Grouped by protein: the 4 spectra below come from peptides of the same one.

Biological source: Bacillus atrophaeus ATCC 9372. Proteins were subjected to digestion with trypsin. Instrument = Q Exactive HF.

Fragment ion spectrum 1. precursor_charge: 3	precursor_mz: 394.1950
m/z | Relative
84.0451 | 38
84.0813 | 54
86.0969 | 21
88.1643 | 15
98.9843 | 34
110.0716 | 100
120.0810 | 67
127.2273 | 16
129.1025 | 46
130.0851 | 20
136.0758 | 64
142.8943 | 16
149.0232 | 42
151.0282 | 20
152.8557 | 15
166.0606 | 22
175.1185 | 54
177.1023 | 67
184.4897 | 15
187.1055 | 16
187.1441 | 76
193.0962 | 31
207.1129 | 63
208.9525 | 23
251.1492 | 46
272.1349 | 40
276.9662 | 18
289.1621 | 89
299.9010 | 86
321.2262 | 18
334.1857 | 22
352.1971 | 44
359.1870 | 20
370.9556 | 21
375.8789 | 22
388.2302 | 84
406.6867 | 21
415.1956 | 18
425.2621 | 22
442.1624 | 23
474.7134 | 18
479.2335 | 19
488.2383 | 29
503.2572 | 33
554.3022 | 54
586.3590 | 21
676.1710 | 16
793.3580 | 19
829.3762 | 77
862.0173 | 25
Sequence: TIHPNDDVNR
Confidence: 0.99
Ions assigned: 86.0969 = immonium L/I | 110.0716 = immonium H | 175.1185 = y1 | 187.1441 = a2 | 272.1349 = y2-NH3 | 289.1621 = y2 | 334.1857 = b3-H2O | 352.1971 = b3 | 388.2302 = y3 | 406.6867 = y7-NH3^2 | 415.1956 = y7^2 | 474.7134 = y8-H2O^2 | 503.2572 = y4 | 793.3580 = b7 | 829.3762 = y7

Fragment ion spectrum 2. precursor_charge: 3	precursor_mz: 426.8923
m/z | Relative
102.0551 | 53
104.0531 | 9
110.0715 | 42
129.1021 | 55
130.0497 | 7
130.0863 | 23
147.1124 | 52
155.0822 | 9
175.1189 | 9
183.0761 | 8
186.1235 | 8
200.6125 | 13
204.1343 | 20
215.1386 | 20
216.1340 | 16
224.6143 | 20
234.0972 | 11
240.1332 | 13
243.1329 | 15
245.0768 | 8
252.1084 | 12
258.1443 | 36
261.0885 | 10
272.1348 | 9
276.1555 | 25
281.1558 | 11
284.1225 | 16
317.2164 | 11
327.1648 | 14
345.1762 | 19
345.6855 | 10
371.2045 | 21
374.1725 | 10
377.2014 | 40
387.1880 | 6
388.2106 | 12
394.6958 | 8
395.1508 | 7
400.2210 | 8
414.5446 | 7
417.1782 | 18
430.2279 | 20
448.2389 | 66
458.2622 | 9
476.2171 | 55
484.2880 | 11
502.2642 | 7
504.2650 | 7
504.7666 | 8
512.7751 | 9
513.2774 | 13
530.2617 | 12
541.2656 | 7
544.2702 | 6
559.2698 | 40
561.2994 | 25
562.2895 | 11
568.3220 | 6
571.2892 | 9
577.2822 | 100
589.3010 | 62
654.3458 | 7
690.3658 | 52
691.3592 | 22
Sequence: SKEMILEATEK
Confidence: 0.99
Ions assigned: 102.0551 = immonium E | 104.0531 = immonium M | 129.1021 = y1-H2O | 130.0863 = y1-NH3 | 147.1124 = y1 | 215.1386 = internal LE-CO | 216.1340 = b2 | 243.1329 = internal LE | 258.1443 = y2-H2O | 261.0885 = internal EM | 276.1555 = y2 | 327.1648 = b3-H2O | 345.1762 = b3 | 345.6855 = y6^2 | 374.1725 = internal EMI | 377.2014 = y3 | 430.2279 = y4-H2O | 448.2389 = y4 | 476.2171 = b4 | 502.2642 = b9^2 | 559.2698 = y5-H2O | 571.2892 = b5-H2O | 577.2822 = y5 | 589.3010 = b5 | 690.3658 = y6

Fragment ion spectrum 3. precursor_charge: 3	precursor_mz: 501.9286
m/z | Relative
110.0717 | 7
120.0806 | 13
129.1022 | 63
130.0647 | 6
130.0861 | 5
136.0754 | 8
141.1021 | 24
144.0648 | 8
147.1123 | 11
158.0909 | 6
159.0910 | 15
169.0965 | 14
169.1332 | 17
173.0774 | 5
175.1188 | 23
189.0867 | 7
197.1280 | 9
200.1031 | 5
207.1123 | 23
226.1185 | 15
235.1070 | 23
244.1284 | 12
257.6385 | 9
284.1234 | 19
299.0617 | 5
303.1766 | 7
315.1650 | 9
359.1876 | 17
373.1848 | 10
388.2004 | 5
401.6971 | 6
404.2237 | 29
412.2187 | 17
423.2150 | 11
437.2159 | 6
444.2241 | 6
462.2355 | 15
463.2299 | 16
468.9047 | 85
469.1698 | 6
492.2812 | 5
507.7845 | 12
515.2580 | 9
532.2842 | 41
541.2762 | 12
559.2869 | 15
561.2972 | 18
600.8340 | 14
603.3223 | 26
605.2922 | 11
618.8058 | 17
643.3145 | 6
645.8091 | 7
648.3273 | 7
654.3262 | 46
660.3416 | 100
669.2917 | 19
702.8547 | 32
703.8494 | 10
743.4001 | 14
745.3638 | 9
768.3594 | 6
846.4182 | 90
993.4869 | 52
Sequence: VPADKFWGAQTQR
Confidence: 0.99
Ions assigned: 120.0806 = immonium F | 141.1021 = internal PA-CO | 158.0909 = y1-NH3 | 159.0910 = immonium W | 169.0965 = internal PA | 169.1332 = a2 | 175.1188 = y1 | 197.1280 = b2 | 200.1031 = internal AQ | 244.1284 = internal DK | 257.6385 = y4-H2O^2 | 284.1234 = internal PAD | 303.1766 = y2 | 315.1650 = internal ADK | 404.2237 = y3 | 412.2187 = internal PADK | 462.2355 = internal ADKF | 468.9047 = y12^3 | 515.2580 = y4-NH3 | 532.2842 = y4 | 559.2869 = internal PADKF | 561.2972 = y9^2 | 603.3223 = y5 | 618.8058 = y10^2 | 643.3145 = y6-NH3 | 645.8091 = y11-NH3^2 | 654.3262 = y11^2 | 660.3416 = y6 | 702.8547 = y12^2 | 745.3638 = internal PADKFW | 846.4182 = y7 | 993.4869 = y8

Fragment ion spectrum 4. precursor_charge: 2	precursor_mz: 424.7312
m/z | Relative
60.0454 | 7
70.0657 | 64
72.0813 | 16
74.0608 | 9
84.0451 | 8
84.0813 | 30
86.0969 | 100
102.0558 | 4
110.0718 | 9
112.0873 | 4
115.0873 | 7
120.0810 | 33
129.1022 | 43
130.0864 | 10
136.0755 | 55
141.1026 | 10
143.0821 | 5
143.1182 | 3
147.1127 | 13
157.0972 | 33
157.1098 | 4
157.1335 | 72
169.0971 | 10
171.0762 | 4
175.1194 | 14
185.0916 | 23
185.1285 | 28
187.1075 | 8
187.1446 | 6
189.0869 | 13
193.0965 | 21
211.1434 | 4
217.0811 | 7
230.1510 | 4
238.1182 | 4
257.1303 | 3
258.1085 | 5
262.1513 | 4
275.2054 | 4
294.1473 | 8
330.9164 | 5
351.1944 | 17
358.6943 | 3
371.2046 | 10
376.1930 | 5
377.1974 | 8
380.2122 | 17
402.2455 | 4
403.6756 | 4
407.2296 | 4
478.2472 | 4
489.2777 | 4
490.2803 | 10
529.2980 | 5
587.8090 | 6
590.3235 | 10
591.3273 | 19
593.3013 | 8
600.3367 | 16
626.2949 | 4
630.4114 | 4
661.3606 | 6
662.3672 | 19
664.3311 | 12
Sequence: ALAADLM[Oxidation]K
Confidence: 0.95
Ions assigned: 84.0813 = immonium K-NH3 | 86.0969 = immonium L/I | 129.1022 = y1-H2O | 130.0864 = y1-NH3 | 147.1127 = y1 | 157.1335 = a2 | 185.1285 = b2 | 230.1510 = y2-CH4SO | 258.1085 = internal AAD | 294.1473 = y2 | 380.2122 = y7-H2O^2 | 407.2296 = y3 | 529.2980 = y5-CH4SO | 593.3013 = y5 | 600.3367 = y6-CH4SO | 664.3311 = y6

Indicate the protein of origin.
Fumarate hydratase class II (fumC, A0ABM5M0W0).

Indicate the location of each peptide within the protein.
VPADKFWGAQTQR (15-27), TIHPNDDVNR (125-134), SKEMILEATEK (209-219), ALAADLMK (281-288).

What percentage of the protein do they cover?
That is 42 of 462 residues, so 9%.